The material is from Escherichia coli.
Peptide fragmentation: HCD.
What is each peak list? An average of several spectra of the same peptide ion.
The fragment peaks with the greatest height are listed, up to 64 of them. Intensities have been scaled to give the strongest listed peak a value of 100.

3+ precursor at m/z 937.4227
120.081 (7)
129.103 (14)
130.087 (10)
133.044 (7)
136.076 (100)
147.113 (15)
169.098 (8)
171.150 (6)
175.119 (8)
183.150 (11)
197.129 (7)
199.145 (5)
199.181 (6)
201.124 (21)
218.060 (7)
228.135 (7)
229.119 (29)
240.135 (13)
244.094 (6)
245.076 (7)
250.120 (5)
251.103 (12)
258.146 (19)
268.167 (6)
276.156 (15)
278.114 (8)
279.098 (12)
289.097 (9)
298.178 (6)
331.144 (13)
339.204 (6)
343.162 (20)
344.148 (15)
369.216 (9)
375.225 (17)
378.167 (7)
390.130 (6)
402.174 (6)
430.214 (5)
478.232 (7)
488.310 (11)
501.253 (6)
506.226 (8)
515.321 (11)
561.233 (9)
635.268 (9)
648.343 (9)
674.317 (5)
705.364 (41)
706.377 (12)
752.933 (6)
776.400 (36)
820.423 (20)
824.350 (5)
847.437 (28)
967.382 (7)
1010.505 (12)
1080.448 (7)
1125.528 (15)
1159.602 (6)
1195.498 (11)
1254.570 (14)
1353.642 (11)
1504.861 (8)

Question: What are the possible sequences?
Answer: VENYESMNIDYVVEDYAAGC(+57.02)LVEK (prob. 99%)

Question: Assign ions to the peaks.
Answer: 129.103 [y1-H2O], 130.087 [y1-NH3], 133.044 [C(cam) immonium], 136.076 [Y immonium], 147.113 [y1], 171.150 [int. VV-CO], 199.145 [int. VV], 201.124 [a2], 218.060 [int. GC(+57.02)], 228.135 [int. NI], 229.119 [b2], 244.094 [int. EN], 245.076 [int. ED], 250.120 [int. NY-CO], 251.103 [int. DY-CO], 258.146 [y2-H2O], 276.156 [y2], 278.114 [int. NY], 279.098 [int. DY], 289.097 [int. AGC(+57.02)], 331.144 [int. GC(+57.02)L], 343.162 [b3], 344.148 [int. VED], 375.225 [y3], 378.167 [int. DYV], 430.214 [int. GC(+57.02)LV], 478.232 [a4], 488.310 [y4], 506.226 [b4], 635.268 [b5], 648.343 [y5], 705.364 [y6], 706.377 [y6 iso1], 776.400 [y7], 847.437 [y8], 967.382 [b8], 1010.505 [y9], 1125.528 [y10], 1195.498 [b10], 1254.570 [y11], 1353.642 [y12]